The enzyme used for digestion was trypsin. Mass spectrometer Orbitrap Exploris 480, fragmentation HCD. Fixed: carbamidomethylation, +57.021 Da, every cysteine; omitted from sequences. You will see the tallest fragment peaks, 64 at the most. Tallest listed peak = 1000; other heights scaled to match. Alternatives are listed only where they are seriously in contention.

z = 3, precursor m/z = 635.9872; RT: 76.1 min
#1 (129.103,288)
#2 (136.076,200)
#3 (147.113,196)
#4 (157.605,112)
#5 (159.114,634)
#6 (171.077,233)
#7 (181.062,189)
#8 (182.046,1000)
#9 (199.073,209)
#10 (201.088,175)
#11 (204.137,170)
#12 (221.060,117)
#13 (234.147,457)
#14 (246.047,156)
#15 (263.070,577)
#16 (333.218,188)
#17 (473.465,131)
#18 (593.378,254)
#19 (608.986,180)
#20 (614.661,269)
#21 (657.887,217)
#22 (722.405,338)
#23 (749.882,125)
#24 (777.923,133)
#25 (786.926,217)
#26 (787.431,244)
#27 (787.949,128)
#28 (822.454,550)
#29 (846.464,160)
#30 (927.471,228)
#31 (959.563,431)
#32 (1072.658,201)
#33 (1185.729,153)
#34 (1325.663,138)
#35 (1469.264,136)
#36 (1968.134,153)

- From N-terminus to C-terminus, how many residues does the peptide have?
  16 residues.

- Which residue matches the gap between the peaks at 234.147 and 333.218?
  That is a gap of 99.071, so it matches valine (V) (residue mass 99.068).

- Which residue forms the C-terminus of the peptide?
  Lysine, symbol K.

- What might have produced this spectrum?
    DM[Oxidation]AEEELIILRDEVSK | confident, 99%

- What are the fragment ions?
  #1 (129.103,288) y1-H2O
#2 (136.076,200) unassigned
#3 (147.113,196) y1
#4 (157.605,112) unassigned
#5 (159.114,634) unassigned
#6 (171.077,233) unassigned
#7 (181.062,189) unassigned
#8 (182.046,1000) unassigned
#9 (199.073,209) b2-CH4SO
#10 (201.088,175) unassigned
#11 (204.137,170) unassigned
#12 (221.060,117) unassigned
#13 (234.147,457) y2
#14 (246.047,156) unassigned
#15 (263.070,577) b2
#16 (333.218,188) y3
#17 (473.465,131) unassigned
#18 (593.378,254) unassigned
#19 (608.986,180) unassigned
#20 (614.661,269) unassigned
#21 (657.887,217) y11(2+)
#22 (722.405,338) y12(2+)
#23 (749.882,125) unassigned
#24 (777.923,133) y13-H2O(2+)
#25 (786.926,217) y13(2+)
#26 (787.431,244) y13(2+) M+1
#27 (787.949,128) unassigned
#28 (822.454,550) y14(2+)
#29 (846.464,160) y7
#30 (927.471,228) unassigned
#31 (959.563,431) y8
#32 (1072.658,201) unassigned
#33 (1185.729,153) y10
#34 (1325.663,138) unassigned
#35 (1469.264,136) unassigned
#36 (1968.134,153) unassigned

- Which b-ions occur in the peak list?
  b2.

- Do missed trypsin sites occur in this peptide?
  n = 1; after R11.

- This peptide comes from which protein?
  Small ribosomal subunit protein uS13c (RPS13, P42732), residues 92 to 107 (shared; other genes: 1).